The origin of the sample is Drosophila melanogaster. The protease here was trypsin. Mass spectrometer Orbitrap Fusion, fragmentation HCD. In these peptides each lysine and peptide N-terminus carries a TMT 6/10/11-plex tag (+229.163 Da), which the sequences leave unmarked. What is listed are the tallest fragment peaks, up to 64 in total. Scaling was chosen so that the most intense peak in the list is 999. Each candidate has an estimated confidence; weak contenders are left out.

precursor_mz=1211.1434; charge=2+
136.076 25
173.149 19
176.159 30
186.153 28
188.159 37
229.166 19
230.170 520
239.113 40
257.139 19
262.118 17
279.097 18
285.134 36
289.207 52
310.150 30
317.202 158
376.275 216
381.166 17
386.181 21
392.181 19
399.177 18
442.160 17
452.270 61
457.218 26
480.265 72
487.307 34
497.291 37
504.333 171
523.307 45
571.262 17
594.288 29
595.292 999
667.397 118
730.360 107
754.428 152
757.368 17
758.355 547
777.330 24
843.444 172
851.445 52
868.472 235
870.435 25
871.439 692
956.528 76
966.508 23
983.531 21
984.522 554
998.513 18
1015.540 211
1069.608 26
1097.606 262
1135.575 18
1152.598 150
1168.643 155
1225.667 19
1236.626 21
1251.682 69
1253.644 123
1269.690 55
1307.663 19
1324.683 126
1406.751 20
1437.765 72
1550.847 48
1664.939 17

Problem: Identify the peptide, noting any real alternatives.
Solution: SYDYLLLATHFNSYQK (confidence 0.99)

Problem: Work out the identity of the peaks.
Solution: 136.076 [Y immonium], 230.170 [tag ion], 239.113 [int. TH], 257.139 [int. HF-CO], 262.118 [int. FN], 279.097 [int. YD], 285.134 [int. HF], 289.207 [a1], 310.150 [int. ATH], 317.202 [b1], 376.275 [y1], 386.181 [int. THF], 392.181 [int. DYL], 399.177 [int. HFN], 442.160 [int. YDY], 452.270 [a2], 457.218 [int. ATHF], 480.265 [b2], 487.307 [y2-NH3], 504.333 [y2], 595.292 [b3], 667.397 [y3], 730.360 [a4], 754.428 [y4], 758.355 [b4], 843.444 [a5], 851.445 [y5-NH3], 868.472 [y5], 871.439 [b5], 956.528 [a6], 966.508 [b6-H2O], 984.522 [b6], 998.513 [y6-NH3], 1015.540 [y6], 1069.608 [a7], 1097.606 [b7], 1135.575 [y7-NH3], 1152.598 [y7], 1168.643 [b8], 1236.626 [y8-NH3], 1251.682 [b9-H2O], 1253.644 [y8], 1269.690 [b9], 1307.663 [y9-NH3], 1324.683 [y9], 1406.751 [b10], 1437.765 [y10], 1550.847 [y11]

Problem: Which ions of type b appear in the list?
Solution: b1, b2, b3, b4, b5, b6, b7, b8, b9 and b10.